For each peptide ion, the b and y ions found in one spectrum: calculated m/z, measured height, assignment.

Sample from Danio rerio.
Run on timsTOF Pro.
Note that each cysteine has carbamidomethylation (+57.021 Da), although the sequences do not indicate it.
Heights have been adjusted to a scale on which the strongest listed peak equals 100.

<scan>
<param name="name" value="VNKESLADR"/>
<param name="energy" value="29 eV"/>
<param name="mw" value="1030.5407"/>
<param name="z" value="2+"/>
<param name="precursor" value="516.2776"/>
<mz>290.146 342.214 361.183 471.256 474.267 558.288 561.299 671.372 690.342 742.409 818.437 857.436 932.480</mz>
<rel_int>15 2 15 9 31 2 82 2 100 5 57 5 16</rel_int>
<label>"y2" "b3" "y3" "b4" "y4" "b5" "y5" "b6" "y6" "b7" "y7" "b8" "y8"</label>
</scan>

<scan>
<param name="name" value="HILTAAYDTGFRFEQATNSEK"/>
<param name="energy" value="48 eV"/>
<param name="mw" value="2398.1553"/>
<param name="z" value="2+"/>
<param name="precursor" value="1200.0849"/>
<mz>364.234 465.282 477.230 536.319 578.278 607.356 770.420 777.374 885.446 986.494 1053.485</mz>
<rel_int>56 85 100 19 52 25 44 54 25 65 19</rel_int>
<label>"b3" "b4" "y4" "b5" "y5" "b6" "b7" "y7" "b8" "b9" "y9"</label>
</scan>

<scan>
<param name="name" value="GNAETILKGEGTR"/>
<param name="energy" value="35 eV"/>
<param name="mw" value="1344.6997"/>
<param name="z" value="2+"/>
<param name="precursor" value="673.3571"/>
<mz>243.109 276.167 333.188 372.151 462.231 473.199 519.252 586.283 647.347 699.367 760.431 827.462 873.515 884.484 974.563 1013.526 1103.605 1171.595 1174.643</mz>
<rel_int>2 8 20 11 10 11 98 16 71 12 100 2 16 4 52 8 9 3 2</rel_int>
<label>"b3" "y2" "y3" "b4" "y4" "b5" "y5" "b6" "y6" "b7" "y7" "b8" "y8" "b9" "y9" "b10" "y10" "b12" "y11"</label>
</scan>

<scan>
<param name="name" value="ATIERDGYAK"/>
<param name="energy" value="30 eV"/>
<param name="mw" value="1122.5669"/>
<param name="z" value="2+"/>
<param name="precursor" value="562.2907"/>
<mz>218.150 381.213 415.219 438.235 553.262 571.320 686.347 709.363 743.368 838.405 906.432 951.489 977.469 1052.537</mz>
<rel_int>14 32 15 39 46 16 34 9 61 57 100 62 60 23</rel_int>
<label>"y2" "y3" "b4" "y4" "y5" "b5" "b6" "y6" "b7" "y7" "b8" "y8" "b9" "y9"</label>
</scan>

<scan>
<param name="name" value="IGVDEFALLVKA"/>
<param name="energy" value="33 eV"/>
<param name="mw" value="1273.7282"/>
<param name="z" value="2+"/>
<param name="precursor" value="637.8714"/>
<mz>218.150 270.181 317.218 385.208 430.302 514.251 543.386 614.424 661.319 732.356 761.492 845.440 890.535 958.524 1005.562 1057.593 1104.630 1161.651</mz>
<rel_int>52 23 29 32 79 20 33 100 19 61 33 64 11 16 16 20 16 11</rel_int>
<label>"y2" "b3" "y3" "b4" "y4" "b5" "y5" "y6" "b6" "b7" "y7" "b8" "y8" "b9" "y9" "b10" "y10" "y11"</label>
</scan>

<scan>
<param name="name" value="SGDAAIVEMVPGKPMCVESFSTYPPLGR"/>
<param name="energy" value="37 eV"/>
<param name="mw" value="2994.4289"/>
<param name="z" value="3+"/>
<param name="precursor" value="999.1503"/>
<mz>232.140 260.088 331.125 345.224 402.162 442.277 515.246 539.330 562.790 614.314 676.846 702.393 742.368 743.357 756.861 803.441 822.381 822.383 870.908 871.917 874.398 890.473 934.955 936.439 963.466 973.466 979.955 1011.992 1037.542 1053.489 1061.527 1097.005 1124.573 1127.047 1127.540 1147.529 1191.568 1229.060 1241.102 1253.616 1255.635 1277.587 1297.644 1333.163 1382.655</mz>
<rel_int>9 11 35 14 34 39 48 100 16 43 8 37 15 32 9 28 8 10 15 11 29 33 17 16 7 41 13 77 17 17 28 13 13 17 26 3 24 16 35 16 7 6 3 7 3</rel_int>
<label>"y2" "b3" "b4" "y3" "b5" "y4" "b6" "y5" "y10++" "b7" "y12++" "y6" "b15++" "b8" "y13++" "y7" "y14++" "b16++" "y15++" "b17++" "b9" "y8" "y16++" "b18++" "y17++" "b10" "b19++" "y18++" "y9" "b20++" "y19++" "b21++" "y10" "y20++" "b12" "b22++" "y21++" "b23++" "y22++" "y11" "b13" "b24++" "y23++" "y24++" "b26++"</label>
</scan>

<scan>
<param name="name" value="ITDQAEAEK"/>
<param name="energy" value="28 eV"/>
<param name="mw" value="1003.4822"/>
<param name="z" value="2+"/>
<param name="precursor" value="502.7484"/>
<mz>276.155 330.166 347.193 458.225 476.235 529.262 547.272 658.304 675.331 790.358 858.384 891.405</mz>
<rel_int>57 46 81 58 58 32 31 24 15 100 15 50</rel_int>
<label>"y2" "b3" "y3" "b4" "y4" "b5" "y5" "b6" "y6" "y7" "b8" "y8"</label>
</scan>